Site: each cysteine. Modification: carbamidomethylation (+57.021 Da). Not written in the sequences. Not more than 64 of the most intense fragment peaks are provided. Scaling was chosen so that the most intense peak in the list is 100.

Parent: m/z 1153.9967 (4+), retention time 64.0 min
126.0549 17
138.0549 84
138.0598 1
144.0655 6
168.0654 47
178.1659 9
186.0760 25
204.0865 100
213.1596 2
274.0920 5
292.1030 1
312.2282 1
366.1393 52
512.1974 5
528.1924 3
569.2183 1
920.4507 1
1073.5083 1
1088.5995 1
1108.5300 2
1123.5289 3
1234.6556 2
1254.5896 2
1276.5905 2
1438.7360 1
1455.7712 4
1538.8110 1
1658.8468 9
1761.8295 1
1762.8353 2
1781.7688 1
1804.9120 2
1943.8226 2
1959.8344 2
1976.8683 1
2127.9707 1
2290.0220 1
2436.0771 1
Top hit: VLVAPPSEEANTTK, glycosylated (about 3156 Da of glycan, composition uncertain), taking the precursor as the M+1 isotope peak
Estimated confidence: probable
Not ruled out: none in contention
Neutral mass: 4611.958 Da
What each peak is:
y10 1073.5083
b2 213.1596
b3 312.2282
HexNAc fragment 138.0549
HexNAc fragment 144.0655
HexNAc-2H2O 168.0654
HexNAc-H2O 186.0760
HexNAc 204.0865
HexHexNAc 366.1393
HexHexNAcFuc 512.1974
Hex2HexNAc 528.1924
Y0 1455.7712
Y1 1658.8468
Y1+Fuc 1804.9120

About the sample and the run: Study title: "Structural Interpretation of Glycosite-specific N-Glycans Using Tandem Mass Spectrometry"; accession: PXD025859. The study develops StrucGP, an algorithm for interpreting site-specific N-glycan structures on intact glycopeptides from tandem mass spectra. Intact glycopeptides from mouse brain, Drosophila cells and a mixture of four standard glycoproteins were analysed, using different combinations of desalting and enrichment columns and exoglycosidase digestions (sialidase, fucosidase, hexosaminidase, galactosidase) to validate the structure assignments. Recorded for this sample: organism: Mus musculus; material: brain; treatment: untreated; extract: C18 desalting, MAX then HILIC glycopeptide enrichment. The protein sample was treated with trypsin for digestion. Instrument: Orbitrap Fusion Lumos; fragmentation: HCD.